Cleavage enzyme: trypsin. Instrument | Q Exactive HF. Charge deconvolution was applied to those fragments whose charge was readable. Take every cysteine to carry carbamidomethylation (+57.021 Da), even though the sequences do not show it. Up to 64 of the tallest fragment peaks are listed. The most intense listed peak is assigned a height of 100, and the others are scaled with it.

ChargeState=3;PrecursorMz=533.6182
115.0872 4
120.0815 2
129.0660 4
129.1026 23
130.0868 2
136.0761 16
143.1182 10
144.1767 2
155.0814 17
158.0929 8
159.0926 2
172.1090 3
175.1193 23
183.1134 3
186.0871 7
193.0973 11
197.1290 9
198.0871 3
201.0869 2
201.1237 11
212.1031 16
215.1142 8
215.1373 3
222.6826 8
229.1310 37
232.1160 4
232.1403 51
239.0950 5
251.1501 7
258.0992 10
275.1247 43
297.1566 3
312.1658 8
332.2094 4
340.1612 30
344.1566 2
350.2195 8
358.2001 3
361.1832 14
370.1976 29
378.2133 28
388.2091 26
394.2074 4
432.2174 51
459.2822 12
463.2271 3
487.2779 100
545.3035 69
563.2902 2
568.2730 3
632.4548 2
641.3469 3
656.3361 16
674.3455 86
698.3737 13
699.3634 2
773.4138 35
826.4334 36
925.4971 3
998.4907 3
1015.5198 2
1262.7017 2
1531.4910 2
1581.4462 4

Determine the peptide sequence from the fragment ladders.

For precursor m/z 533.6182 and charge 3+: neutral mass 1597.833 Da.

Here is the y series, read from the C-terminus and starting from water plus a proton (19.018):
y1 175.1193: +156.1015 = R
y2 232.1403: +57.0210 = G
y3 361.1832: +129.0429 = E
y4 432.2174: +71.0342 = A
y5 545.3035: +113.0861 = L/I
y6 674.3455: +129.0420 = E
y7 773.4138: +99.0683 = V
y? 1015.5198: +242.1060 = a gap that may be N + Q (this step gives no order)
Spacing between the final y ion and MH+: 583.32 = an unresolved gap

b series, read from the N-terminus, starting from a proton (1.007):
b2 275.1247: +274.1174 = possibly H + H
b3 388.2091: +113.0844 = L/I
b4 487.2779: +99.0688 = V
b6 641.3469: +154.0690 = a gap that may be G + P (this step gives no order)
b7 698.3737: +57.0268 = G
b8 826.4334: +128.0597 = Q
b9 925.4971: +99.0637 = V

Given the precursor mass, the b ion at 487.2779 and the y ion at 1015.5198 break bonds that are 97.05 apart: P
Given the precursor mass, the b ion at 641.3469 and the y ion at 1015.5198 break bonds that are 57.02 apart: G

Putting the steps together: {274.1174}LVPGGQVELAEGR. This is not a full sequence. L = Leu or Ile.

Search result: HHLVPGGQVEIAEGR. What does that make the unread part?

274.1174 Da is HH, whose residues add up to 274.118.
The whole peptide comes to 1597.832 Da, against 1597.833 measured.

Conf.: 0.99
Matched peaks:
175.1193  y1
232.1403  y2
361.1832  y3
432.2174  y4
545.3035  y5
674.3455  y6
773.4138  y7
1015.5198  y10
275.1247  b2
388.2091  b3
487.2779  b4
641.3469  b6
698.3737  b7
826.4334  b8
925.4971  b9
158.0929  y1-NH3
215.1142  y2-NH3
344.1566  y3-NH3
656.3361  y6-H2O
998.4907  y10-NH3
370.1976  b3-H2O
459.2822  a4
155.0814  int. PG
186.0871  int. GQ
197.1290  int. VP
201.0869  int. AE
212.1031  int. PGG
251.1501  int. HL
340.1612  int. PGGQ
350.2195  int. HLV
568.2730  int. PGGQVE